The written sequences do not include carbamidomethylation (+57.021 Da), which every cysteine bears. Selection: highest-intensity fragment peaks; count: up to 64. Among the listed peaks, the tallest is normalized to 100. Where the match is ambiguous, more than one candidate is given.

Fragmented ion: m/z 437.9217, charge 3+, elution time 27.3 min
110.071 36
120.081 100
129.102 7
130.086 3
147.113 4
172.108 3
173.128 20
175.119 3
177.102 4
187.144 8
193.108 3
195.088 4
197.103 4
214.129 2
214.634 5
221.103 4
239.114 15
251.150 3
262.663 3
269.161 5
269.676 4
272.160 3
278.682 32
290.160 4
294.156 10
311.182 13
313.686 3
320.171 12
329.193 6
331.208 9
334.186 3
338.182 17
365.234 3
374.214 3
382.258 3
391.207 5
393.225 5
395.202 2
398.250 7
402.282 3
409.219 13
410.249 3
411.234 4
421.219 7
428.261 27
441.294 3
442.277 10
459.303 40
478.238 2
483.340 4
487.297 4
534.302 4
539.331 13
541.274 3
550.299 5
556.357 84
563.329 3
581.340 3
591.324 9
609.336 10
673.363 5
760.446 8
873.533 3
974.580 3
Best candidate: SIHTLGFPGRVK
Match probability: 99%
Chemical formula: C60H98N18O15
Monoisotopic mass: 1310.7459 Da
Error: -2.0 ppm
Backbone bonds with an ion: 8 of 11
Neutral mass: 1310.743 Da
Order not shown by the fragments: S1-H3, R10-V11
Annotated peaks:
110.071 36 imm H
120.081 100 imm F
129.102 7 y1-H2O
130.086 3 y1-NH3
147.113 4 y1
172.108 3 unknown
173.128 20 a2
175.119 3 unknown
177.102 4 unknown
187.144 8 unknown
193.108 3 unknown
195.088 4 unknown
197.103 4 unknown
214.129 2 int(GR)
214.634 5 unknown
221.103 4 int(HT-H2O)
239.114 15 int(HT)
251.150 3 int(IH)
262.663 3 unknown
269.161 5 unknown
269.676 4 unknown
272.160 3 int(TLG)
278.682 32 y5²⁺
290.160 4 unknown
294.156 10 unknown
311.182 13 int(PGR)
313.686 3 unknown
320.171 12 b3-H2O
329.193 6 unknown
331.208 9 unknown
334.186 3 unknown
338.182 17 b3
365.234 3 unknown
374.214 3 unknown
382.258 3 unknown
391.207 5 unknown
393.225 5 unknown
395.202 2 unknown
398.250 7 unknown
402.282 3 y3
409.219 13 int(HTLG)
410.249 3 int(PGRV)
411.234 4 unknown
421.219 7 b4-H2O
428.261 27 unknown
441.294 3 y4-H2O
442.277 10 y4-NH3
459.303 40 y4
478.238 2 unknown
483.340 4 unknown
487.297 4 unknown
534.302 4 b5-H2O
539.331 13 y5-NH3
541.274 3 unknown
550.299 5 unknown
556.357 84 y5
563.329 3 unknown
581.340 3 a6
591.324 9 b6-H2O
609.336 10 b6
673.363 5 unknown
760.446 8 y7
873.533 3 y8
974.580 3 y9

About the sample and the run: The fragments were produced by HCD. No biological sample was used; the peptides were synthesised.